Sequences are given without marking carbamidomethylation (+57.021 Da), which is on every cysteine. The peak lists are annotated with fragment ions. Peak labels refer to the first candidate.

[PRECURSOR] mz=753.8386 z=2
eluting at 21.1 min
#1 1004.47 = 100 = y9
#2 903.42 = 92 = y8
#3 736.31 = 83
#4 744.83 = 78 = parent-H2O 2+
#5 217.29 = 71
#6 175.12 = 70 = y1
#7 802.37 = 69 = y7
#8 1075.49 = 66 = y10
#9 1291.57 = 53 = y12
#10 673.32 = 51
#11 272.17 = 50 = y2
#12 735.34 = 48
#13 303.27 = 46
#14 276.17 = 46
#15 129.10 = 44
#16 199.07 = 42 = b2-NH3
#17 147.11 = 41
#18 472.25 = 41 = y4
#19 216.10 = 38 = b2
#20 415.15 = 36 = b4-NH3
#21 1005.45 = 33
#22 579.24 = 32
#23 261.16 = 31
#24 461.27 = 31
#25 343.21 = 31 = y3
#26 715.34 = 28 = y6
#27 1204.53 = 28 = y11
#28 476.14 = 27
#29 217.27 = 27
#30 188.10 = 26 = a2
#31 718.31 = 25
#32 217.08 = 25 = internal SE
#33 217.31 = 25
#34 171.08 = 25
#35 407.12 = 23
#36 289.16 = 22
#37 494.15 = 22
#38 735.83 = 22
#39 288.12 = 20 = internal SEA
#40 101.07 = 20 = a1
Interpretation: QSSEATTSQDEAPR
Estimated confidence: 99%
Lower-ranked matches: nothing close
PTMs: none | Molecular formula: C58H95N19O28 | Theoretical neutral mass: 1505.6594 Da | Bonds covered: 11 of 13 | Neutral mass: 1505.663 Da | Order taken from the database: Q1-S2, Q9-D10

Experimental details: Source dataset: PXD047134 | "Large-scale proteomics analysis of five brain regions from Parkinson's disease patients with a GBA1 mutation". Sample organism: Homo sapiens. Experimental condition: material: brain tissue; clinical group: idiopathic Parkinson's disease. Cleavage enzyme: trypsin. Spectra from Q Exactive HF, fragmentation method HCD.